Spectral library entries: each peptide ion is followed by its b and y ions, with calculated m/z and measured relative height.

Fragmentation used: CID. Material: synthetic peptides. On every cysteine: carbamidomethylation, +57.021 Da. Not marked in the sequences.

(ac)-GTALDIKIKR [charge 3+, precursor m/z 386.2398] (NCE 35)
BEGIN PEAKS
mz:175.119 ab:2.00 <y1+>
mz:201.087 ab:3.00 <b2+>
mz:272.124 ab:5.00 <b3+>
mz:329.242 ab:100.00 <y5++>
mz:386.756 ab:1.00 <y6++>
mz:416.298 ab:5.00 <y3+>
mz:443.298 ab:30.00 <y7++>
mz:478.816 ab:15.00 <y8++>
mz:491.800 ab:1.00 <b9++>
mz:529.340 ab:6.00 <y9++>
mz:544.393 ab:1.00 <y4+>
END PEAKS

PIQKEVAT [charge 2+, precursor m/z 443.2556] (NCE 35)
BEGIN PEAKS
mz:191.103 ab:9.47 <y2+>
mz:211.144 ab:34.74 <b2+>
mz:290.171 ab:1.05 <y3+>
mz:339.203 ab:18.95 <b3+>
mz:348.208 ab:6.32 <b6++>
mz:383.727 ab:64.21 <b7++>
mz:394.729 ab:4.21 <y7++>
mz:419.214 ab:4.21 <y4+>
mz:467.298 ab:5.26 <b4+>
mz:547.309 ab:18.95 <y5+>
mz:596.340 ab:9.47 <b5+>
mz:675.367 ab:100.00 <y6+>
mz:695.409 ab:28.42 <b6+>
mz:766.446 ab:51.56 <b7+>
mz:788.451 ab:10.53 <y7+>
END PEAKS

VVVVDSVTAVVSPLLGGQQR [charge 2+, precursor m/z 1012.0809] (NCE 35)
BEGIN PEAKS
mz:397.281 ab:1.00 <b4+>
mz:488.258 ab:3.00 <y4+>
mz:545.279 ab:15.00 <y5+>
mz:599.340 ab:1.00 <b6+>
mz:658.363 ab:8.00 <y6+>
mz:698.408 ab:3.00 <b7+>
mz:756.431 ab:5.00 <y15++>
mz:771.447 ab:6.00 <y7+>
mz:799.456 ab:3.00 <b8+>
mz:863.478 ab:4.00 <y17++>
mz:868.500 ab:66.02 <y8+>
mz:870.493 ab:22.00 <b9+>
mz:913.013 ab:2.00 <y18++>
mz:955.532 ab:100.00 <y9+>
mz:962.547 ab:2.00 <y19++>
mz:969.562 ab:36.01 <b10+>
mz:1054.600 ab:43.99 <y10+>
mz:1068.630 ab:33.01 <b11+>
mz:1153.669 ab:21.00 <y11+>
mz:1155.662 ab:25.00 <b12+>
mz:1224.706 ab:9.00 <y12+>
mz:1325.754 ab:11.00 <y13+>
mz:1365.799 ab:3.00 <b14+>
mz:1424.822 ab:1.00 <y14+>
mz:1478.883 ab:6.00 <b15+>
mz:1511.854 ab:1.00 <y15+>
mz:1535.904 ab:1.00 <b16+>
mz:1626.881 ab:1.00 <y16+>
END PEAKS

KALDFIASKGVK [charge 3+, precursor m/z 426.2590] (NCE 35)
BEGIN PEAKS
mz:147.113 ab:2.00 <y1+>
mz:157.115 ab:2.00 <b3++>
mz:259.668 ab:3.00 <y5++>
mz:295.187 ab:13.00 <y6++>
mz:303.203 ab:5.00 <y3+>
mz:313.223 ab:4.00 <b3+>
mz:351.729 ab:7.00 <y7++>
mz:380.224 ab:2.00 <b7++>
mz:431.298 ab:2.00 <y4+>
mz:482.777 ab:5.00 <y9++>
mz:487.787 ab:3.00 <b9++>
mz:516.298 ab:1.00 <b10++>
mz:518.330 ab:18.99 <y5+>
mz:539.319 ab:13.00 <y10++>
mz:565.832 ab:8.00 <b11++>
mz:575.319 ab:100.00 <b5+>
mz:589.367 ab:56.98 <y6+>
mz:688.403 ab:7.00 <b6+>
mz:702.451 ab:3.00 <y7+>
mz:759.440 ab:2.00 <b7+>
END PEAKS

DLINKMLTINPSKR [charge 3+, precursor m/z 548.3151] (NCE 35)
BEGIN PEAKS
mz:175.119 ab:3.00 <y1+>
mz:229.118 ab:12.00 <b2+>
mz:244.153 ab:8.00 <y4++>
mz:292.674 ab:3.00 <b5++>
mz:301.174 ab:9.00 <y5++>
mz:303.214 ab:1.00 <y2+>
mz:342.202 ab:3.00 <b3+>
mz:357.716 ab:4.00 <y6++>
mz:358.194 ab:2.00 <b6++>
mz:390.246 ab:4.00 <y3+>
mz:408.240 ab:7.00 <y7++>
mz:414.736 ab:1.00 <b7++>
mz:456.245 ab:11.00 <b4+>
mz:464.782 ab:3.00 <y8++>
mz:465.260 ab:6.00 <b8++>
mz:487.299 ab:56.98 <y4+>
mz:521.802 ab:4.00 <b9++>
mz:530.303 ab:50.98 <y9++>
mz:584.340 ab:10.00 <b5+>
mz:594.350 ab:11.00 <y10++>
mz:601.342 ab:41.99 <y5+>
mz:651.372 ab:42.99 <y11++>
mz:707.914 ab:100.00 <y12++>
mz:714.426 ab:12.00 <y6+>
mz:715.381 ab:10.00 <b6+>
mz:764.456 ab:1.00 <y13++>
mz:815.473 ab:12.00 <y7+>
mz:828.465 ab:6.00 <b7+>
mz:928.557 ab:5.00 <y8+>
mz:929.512 ab:16.00 <b8+>
mz:1042.597 ab:5.00 <b9+>
mz:1059.598 ab:2.00 <y9+>
END PEAKS

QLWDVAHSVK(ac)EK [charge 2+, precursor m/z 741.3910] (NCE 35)
BEGIN PEAKS
mz:242.150 ab:3.00 <b2+>
mz:276.155 ab:5.00 <y2+>
mz:385.214 ab:3.00 <y6++>
mz:425.714 ab:2.00 <b7++>
mz:428.229 ab:5.00 <b3+>
mz:446.261 ab:29.00 <y3+>
mz:469.230 ab:5.00 <b8++>
mz:470.267 ab:12.00 <y8++>
mz:518.764 ab:3.00 <b9++>
mz:527.780 ab:8.00 <y9++>
mz:543.256 ab:12.00 <b4+>
mz:545.329 ab:17.00 <y4+>
mz:620.820 ab:38.99 <y10++>
mz:632.361 ab:39.99 <y5+>
mz:642.325 ab:18.99 <b5+>
mz:668.338 ab:10.00 <b11++>
mz:677.362 ab:34.01 <y11++>
mz:713.362 ab:100.00 <b6+>
mz:769.420 ab:46.00 <y6+>
mz:840.457 ab:56.98 <y7+>
mz:850.421 ab:14.00 <b7+>
mz:937.453 ab:13.00 <b8+>
mz:939.526 ab:31.01 <y8+>
mz:1036.521 ab:31.01 <b9+>
mz:1054.553 ab:28.00 <y9+>
mz:1206.627 ab:14.00 <b10+>
mz:1240.632 ab:32.01 <y10+>
mz:1335.669 ab:14.00 <b11+>
mz:1353.716 ab:5.00 <y11+>
END PEAKS

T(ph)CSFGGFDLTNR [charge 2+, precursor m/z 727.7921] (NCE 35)
BEGIN PEAKS
mz:289.162 ab:7.00 <y2+>
mz:342.052 ab:10.00 <b2+>
mz:383.198 ab:2.00 <y6++>
mz:390.210 ab:17.00 <y3+>
mz:429.084 ab:6.00 <b3+>
mz:440.220 ab:4.00 <y8++>
mz:503.294 ab:15.00 <y4+>
mz:557.270 ab:6.00 <y10++>
mz:576.152 ab:5.00 <b4+>
mz:618.321 ab:25.00 <y5+>
mz:633.174 ab:100.00 <b5+>
mz:637.285 ab:7.00 <y11++>
mz:690.195 ab:4.00 <b6+>
mz:765.389 ab:20.00 <y6+>
mz:822.410 ab:20.00 <y7+>
mz:837.264 ab:4.00 <b7+>
mz:879.432 ab:37.01 <y8+>
mz:952.291 ab:5.00 <b8+>
mz:1026.500 ab:18.99 <y9+>
mz:1065.375 ab:4.00 <b9+>
mz:1113.532 ab:18.01 <y10+>
mz:1166.422 ab:1.00 <b10+>
mz:1280.465 ab:1.00 <b11+>
END PEAKS

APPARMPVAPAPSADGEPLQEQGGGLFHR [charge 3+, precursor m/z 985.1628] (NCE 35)
BEGIN PEAKS
mz:312.178 ab:3.00 <y2+>
mz:372.201 ab:1.00 <y7++>
mz:410.729 ab:1.00 <b8++>
mz:436.230 ab:2.00 <y8++>
mz:446.247 ab:2.00 <b9++>
mz:459.246 ab:9.00 <y3+>
mz:493.288 ab:4.00 <b5+>
mz:494.773 ab:3.00 <b10++>
mz:530.292 ab:3.00 <b11++>
mz:564.781 ab:5.00 <y10++>
mz:572.330 ab:4.00 <y4+>
mz:578.818 ab:1.00 <b12++>
mz:621.323 ab:2.00 <y11++>
mz:622.334 ab:3.00 <b13++>
mz:624.329 ab:8.00 <b6+>
mz:629.352 ab:7.00 <y5+>
mz:657.853 ab:4.00 <b14++>
mz:669.849 ab:100.00 <y12++>
mz:686.373 ab:8.00 <y6+>
mz:715.366 ab:4.00 <b15++>
mz:734.371 ab:4.00 <y13++>
mz:743.395 ab:35.01 <y7+>
mz:762.881 ab:66.02 <y14++>
mz:808.398 ab:26.00 <b17++>
mz:820.450 ab:36.01 <b8+>
mz:855.913 ab:5.00 <y16++>
mz:856.925 ab:7.00 <b18++>
mz:871.453 ab:26.00 <y8+>
mz:891.487 ab:52.00 <b9+>
mz:899.429 ab:3.00 <y17++>
mz:913.467 ab:8.00 <b19++>
mz:947.956 ab:56.98 <y18++>
mz:988.540 ab:2.00 <b10+>
mz:1000.496 ab:31.01 <y9+>
mz:1032.001 ab:27.00 <y20++>
mz:1042.017 ab:13.00 <b21++>
mz:1059.577 ab:50.00 <b11+>
mz:1067.519 ab:16.00 <y21++>
mz:1106.047 ab:10.00 <b22++>
mz:1117.053 ab:2.00 <y22++>
mz:1128.554 ab:21.00 <y10+>
mz:1134.557 ab:4.00 <b23++>
mz:1156.630 ab:3.00 <b12+>
mz:1163.068 ab:2.00 <b24++>
mz:1165.580 ab:6.00 <y23++>
mz:1191.579 ab:4.00 <b25++>
mz:1231.100 ab:10.00 <y24++>
mz:1241.639 ab:5.00 <y11+>
mz:1243.662 ab:6.00 <b13+>
mz:1248.121 ab:9.00 <b26++>
mz:1309.151 ab:2.00 <y25++>
mz:1314.699 ab:9.00 <b14+>
mz:1321.655 ab:12.00 <b27++>
mz:1338.691 ab:71.00 <y12+>
mz:1344.669 ab:7.00 <y26++>
mz:1390.185 ab:26.00 <b28++>
mz:1393.196 ab:24.00 <y27++>
mz:1429.726 ab:37.99 <b15+>
mz:1467.734 ab:2.00 <y13+>
mz:1486.747 ab:3.00 <b16+>
mz:1524.755 ab:12.00 <y14+>
mz:1615.790 ab:34.01 <b17+>
mz:1639.782 ab:5.00 <y15+>
mz:1710.819 ab:2.00 <y16+>
mz:1825.927 ab:1.00 <b19+>
mz:1894.904 ab:4.00 <y18+>
END PEAKS

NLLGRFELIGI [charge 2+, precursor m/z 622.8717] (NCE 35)
BEGIN PEAKS
mz:189.123 ab:6.00 <y2+>
mz:228.134 ab:5.00 <b2+>
mz:302.207 ab:8.00 <y3+>
mz:341.218 ab:8.00 <b3+>
mz:415.292 ab:8.00 <y4+>
mz:472.272 ab:26.00 <b8++>
mz:509.308 ab:9.00 <y9++>
mz:528.814 ab:100.00 <b9++>
mz:544.334 ab:3.00 <y5+>
mz:554.341 ab:3.00 <b5+>
mz:557.324 ab:47.00 <b10++>
mz:565.850 ab:2.00 <y10++>
mz:691.403 ab:2.00 <y6+>
mz:701.409 ab:2.00 <b6+>
mz:830.452 ab:12.00 <b7+>
mz:904.525 ab:17.00 <y8+>
mz:943.536 ab:39.99 <b8+>
mz:1017.609 ab:17.00 <y9+>
mz:1056.620 ab:31.01 <b9+>
mz:1113.641 ab:6.00 <b10+>
END PEAKS

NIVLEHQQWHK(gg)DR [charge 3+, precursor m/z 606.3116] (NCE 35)
BEGIN PEAKS
mz:228.134 ab:10.00 <b2+>
mz:327.203 ab:10.00 <b3+>
mz:335.175 ab:2.00 <y4++>
mz:428.215 ab:2.00 <y5++>
mz:440.287 ab:2.00 <b4+>
mz:492.244 ab:2.00 <y6++>
mz:532.284 ab:5.00 <y3+>
mz:556.273 ab:2.00 <y7++>
mz:569.329 ab:2.00 <b5+>
mz:574.796 ab:2.00 <b9++>
mz:624.803 ab:20.00 <y8++>
mz:643.325 ab:2.00 <b10++>
mz:669.343 ab:4.00 <y4+>
mz:689.324 ab:11.00 <y9++>
mz:706.388 ab:1.00 <b6+>
mz:745.866 ab:77.98 <y10++>
mz:764.394 ab:2.00 <b11++>
mz:795.400 ab:100.00 <y11++>
mz:821.908 ab:6.00 <b12++>
mz:851.942 ab:2.00 <y12++>
mz:855.422 ab:2.00 <y5+>
mz:962.505 ab:1.00 <b8+>
mz:983.481 ab:1.00 <y6+>
END PEAKS